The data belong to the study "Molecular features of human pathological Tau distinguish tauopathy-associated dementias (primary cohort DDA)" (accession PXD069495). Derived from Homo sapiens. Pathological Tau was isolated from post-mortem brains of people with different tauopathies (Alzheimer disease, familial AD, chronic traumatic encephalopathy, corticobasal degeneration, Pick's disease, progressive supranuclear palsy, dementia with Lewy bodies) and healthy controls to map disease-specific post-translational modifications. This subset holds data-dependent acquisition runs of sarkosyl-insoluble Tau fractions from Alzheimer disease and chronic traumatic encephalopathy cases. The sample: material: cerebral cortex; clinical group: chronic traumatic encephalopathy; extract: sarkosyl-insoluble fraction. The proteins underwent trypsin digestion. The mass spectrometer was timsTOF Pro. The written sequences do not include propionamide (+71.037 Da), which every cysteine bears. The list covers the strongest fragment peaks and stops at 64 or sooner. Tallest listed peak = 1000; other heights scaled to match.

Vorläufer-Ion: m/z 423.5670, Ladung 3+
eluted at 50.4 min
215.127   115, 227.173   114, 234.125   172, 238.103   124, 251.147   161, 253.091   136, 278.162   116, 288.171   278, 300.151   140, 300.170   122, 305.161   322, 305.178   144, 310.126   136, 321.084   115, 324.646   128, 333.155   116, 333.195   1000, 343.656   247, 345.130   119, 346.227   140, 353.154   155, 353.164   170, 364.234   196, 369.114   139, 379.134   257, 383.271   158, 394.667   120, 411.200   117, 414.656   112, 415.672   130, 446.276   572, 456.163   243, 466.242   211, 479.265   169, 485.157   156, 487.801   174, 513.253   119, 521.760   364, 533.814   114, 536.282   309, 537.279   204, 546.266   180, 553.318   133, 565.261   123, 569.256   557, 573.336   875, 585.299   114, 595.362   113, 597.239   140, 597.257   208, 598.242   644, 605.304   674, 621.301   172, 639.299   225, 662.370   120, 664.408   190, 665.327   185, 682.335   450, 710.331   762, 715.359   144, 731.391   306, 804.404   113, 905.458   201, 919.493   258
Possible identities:
1. LIHDGCLLWK 99%
Formula: C59H93N15O14S; Monoisotopic mass: 1267.6747 Da; Precursor error: +3.5 ppm; Matched intensity: 30%; Bond coverage: 7 of 9; Protein match: Rho guanine nucleotide exchange factor 2 (ARHGEF2, Q92974); Protein positions: 473-482; Organism: Homo sapiens; Observed mass: 1267.679 Da; Stretches of unproven order: W9-K10
Peak annotations: 333.195 y2 +WK; 446.276 y3 +L; 905.458 y7; 521.760 y8(2+) +H; 227.173 b2 +LI; 364.234 b3 +H; 479.265 b4 +D; 536.282 b5 +G; 710.331 b6 +C; 215.127 y3-17(2+); 513.253 y8-17(2+); 346.227 b3-18; 682.335 a6